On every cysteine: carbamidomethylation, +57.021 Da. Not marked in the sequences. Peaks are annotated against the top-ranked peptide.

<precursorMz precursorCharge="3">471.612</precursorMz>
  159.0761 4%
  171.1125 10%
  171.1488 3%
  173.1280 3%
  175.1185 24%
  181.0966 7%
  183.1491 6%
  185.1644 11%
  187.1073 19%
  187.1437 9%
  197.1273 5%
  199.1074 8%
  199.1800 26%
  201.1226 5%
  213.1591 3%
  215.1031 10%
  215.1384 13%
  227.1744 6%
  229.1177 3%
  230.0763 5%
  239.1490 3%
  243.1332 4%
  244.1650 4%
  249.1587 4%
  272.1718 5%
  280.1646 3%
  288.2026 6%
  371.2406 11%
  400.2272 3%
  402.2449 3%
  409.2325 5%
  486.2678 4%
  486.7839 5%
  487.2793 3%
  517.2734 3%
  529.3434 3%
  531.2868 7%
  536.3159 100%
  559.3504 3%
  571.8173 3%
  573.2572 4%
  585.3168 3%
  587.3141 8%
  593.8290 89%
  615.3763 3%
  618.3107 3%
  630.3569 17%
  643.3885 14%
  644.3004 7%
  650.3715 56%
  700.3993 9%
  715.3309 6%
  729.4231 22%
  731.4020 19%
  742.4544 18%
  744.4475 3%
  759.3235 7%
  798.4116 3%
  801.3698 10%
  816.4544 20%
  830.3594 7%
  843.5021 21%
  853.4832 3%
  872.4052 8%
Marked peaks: y1 175.1185; y2 288.2026; y7 816.4544; y8^2 486.7839; y9^2 536.3159; y10^2 593.8290; y11^2 650.3715; b2 227.1744; y3-H2O 371.2406; y10-NH3^2 585.3168; a2 199.1800; int. PT-CO 171.1125; int. PT-H2O 181.0966; int. DV-CO 187.1073; int. TI-CO 187.1437; int. TI-H2O 197.1273; int. PT 199.1074; int. LD-CO 201.1226; int. DV 215.1031; int. TI 215.1384; int. LD 229.1177
Peptide call: ILDVRPTTQTIR 99%
Modifications: none; Molecular formula: C61H109N19O19; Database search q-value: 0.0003; From protein: non-specific serine/threonine protein kinase (LOC107821802, A0A1S4CR41); Order taken from the database: P6-T10

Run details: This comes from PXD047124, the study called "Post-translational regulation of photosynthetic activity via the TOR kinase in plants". Sample origin: Nicotiana benthamiana. The sample: material: leaf; treatment: biotin labelling; extract: streptavidin enrichment of biotinylated proteins. Peptides were produced with trypsin as the protease. Which instrument and fragmentation? Q Exactive and HCD.